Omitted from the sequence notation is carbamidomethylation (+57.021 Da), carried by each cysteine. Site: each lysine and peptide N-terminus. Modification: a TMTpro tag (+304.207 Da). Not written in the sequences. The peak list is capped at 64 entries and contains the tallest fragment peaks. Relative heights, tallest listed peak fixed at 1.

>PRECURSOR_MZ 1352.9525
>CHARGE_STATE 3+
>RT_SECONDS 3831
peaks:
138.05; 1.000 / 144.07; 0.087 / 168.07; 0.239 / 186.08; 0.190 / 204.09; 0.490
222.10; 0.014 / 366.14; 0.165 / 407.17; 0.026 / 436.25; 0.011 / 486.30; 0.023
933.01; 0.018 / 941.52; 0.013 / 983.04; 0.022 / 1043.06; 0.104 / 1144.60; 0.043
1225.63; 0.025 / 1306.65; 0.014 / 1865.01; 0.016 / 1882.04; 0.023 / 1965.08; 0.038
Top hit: no reliable match

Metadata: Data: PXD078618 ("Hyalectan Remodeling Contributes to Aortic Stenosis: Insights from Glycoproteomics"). The sample was prepared from Homo sapiens. The sample: material: aortic valve leaflet; extract: guanidine HCl extract, glycopeptide enriched (HILIC-Z); multiplexed groups: control valve, noncalcified and calcified regions of diseased valve, pooled reference. Protein digestion was performed with trypsin. Spectra from Orbitrap Ascend, fragmentation method HCD.